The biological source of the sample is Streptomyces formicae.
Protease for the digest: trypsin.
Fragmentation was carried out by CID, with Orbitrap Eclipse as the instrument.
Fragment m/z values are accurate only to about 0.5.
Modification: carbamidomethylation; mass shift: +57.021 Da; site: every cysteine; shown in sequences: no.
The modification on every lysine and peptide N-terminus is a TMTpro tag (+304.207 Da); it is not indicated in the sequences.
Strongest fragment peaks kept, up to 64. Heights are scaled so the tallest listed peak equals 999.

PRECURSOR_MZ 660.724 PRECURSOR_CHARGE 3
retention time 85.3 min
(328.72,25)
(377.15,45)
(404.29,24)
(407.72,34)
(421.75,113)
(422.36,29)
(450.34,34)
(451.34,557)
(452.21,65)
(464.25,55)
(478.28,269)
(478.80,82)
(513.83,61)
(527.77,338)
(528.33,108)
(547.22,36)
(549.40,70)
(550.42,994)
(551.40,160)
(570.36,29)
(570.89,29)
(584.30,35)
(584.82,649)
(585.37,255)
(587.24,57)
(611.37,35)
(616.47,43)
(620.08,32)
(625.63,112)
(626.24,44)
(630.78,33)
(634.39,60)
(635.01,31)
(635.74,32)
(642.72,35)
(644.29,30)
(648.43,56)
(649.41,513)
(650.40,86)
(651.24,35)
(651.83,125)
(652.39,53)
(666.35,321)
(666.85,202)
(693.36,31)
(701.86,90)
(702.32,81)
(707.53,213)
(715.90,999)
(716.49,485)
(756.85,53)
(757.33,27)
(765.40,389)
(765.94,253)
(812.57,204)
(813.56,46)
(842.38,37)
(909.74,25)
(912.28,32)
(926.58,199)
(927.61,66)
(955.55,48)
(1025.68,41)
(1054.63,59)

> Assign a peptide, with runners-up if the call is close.
VHDWLVNYVVK (prob. 99%)

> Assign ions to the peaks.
[(328.72, "b3 2+"), (404.29, "b1"), (421.75, "b4 2+"), (451.34, "y1"), (452.21, "y1 M+1"), (478.28, "b5 2+"), (527.77, "b6 2+"), (550.42, "y2"), (551.40, "y2 M+1"), (584.82, "b7 2+"), (649.41, "y3"), (650.40, "y3 M+1"), (666.35, "b8 2+"), (715.90, "b9 2+"), (765.40, "b10 2+"), (812.57, "y4"), (813.56, "y4 M+1"), (842.38, "b4"), (926.58, "y5"), (927.61, "y5 M+1"), (955.55, "b5"), (1025.68, "y6"), (1054.63, "b6")]

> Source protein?
DNA alkylation repair protein (J4032_11820, A0ABY3WKC2), residues 99 to 109; number of other genes with the same peptide: 1.

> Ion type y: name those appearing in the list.
y1, y2, y3, y4, y5 and y6.